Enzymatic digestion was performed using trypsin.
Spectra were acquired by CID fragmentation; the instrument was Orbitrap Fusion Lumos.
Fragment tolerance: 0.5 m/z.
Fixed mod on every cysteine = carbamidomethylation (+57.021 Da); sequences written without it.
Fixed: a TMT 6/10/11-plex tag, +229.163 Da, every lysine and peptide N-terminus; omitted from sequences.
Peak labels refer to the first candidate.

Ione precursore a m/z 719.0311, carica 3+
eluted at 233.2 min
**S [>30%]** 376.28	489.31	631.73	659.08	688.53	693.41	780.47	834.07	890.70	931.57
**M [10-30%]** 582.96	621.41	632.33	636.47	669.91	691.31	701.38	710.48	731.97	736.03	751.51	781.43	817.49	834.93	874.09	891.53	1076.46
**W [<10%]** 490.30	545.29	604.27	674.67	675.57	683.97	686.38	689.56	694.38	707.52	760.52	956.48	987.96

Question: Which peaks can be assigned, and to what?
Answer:
376.28 y1
489.31 y2
636.47 y3
693.41 y4
780.47 y5
604.27 y8(2+)
691.31 b4
1076.46 b8
631.73 b9(2+)
688.53 b10(2+)
731.97 b11(2+)
760.52 b12(2+)
834.07 b13(2+)
890.70 b14(2+)
751.51 b12-H2O(2+)
490.30 y2 iso1
694.38 y4 iso1
781.43 y5 iso1

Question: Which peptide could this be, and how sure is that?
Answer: DCGEDAAQWISGFLK
Match confidence: firm
Could also be: none

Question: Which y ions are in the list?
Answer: y1, y2, y3, y4, y5 and y8.

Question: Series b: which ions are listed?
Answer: b4, b8, b9, b10, b11, b12, b13 and b14.

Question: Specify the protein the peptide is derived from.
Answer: RCG20363, isoform CRA_a (Mtarc1, A6JGP5), residues 163 to 177; the same sequence is also encoded elsewhere (other genes: 1).

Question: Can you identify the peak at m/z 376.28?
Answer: Peak at m/z 376.28, assigned y1: the last residue (K), charge 1+.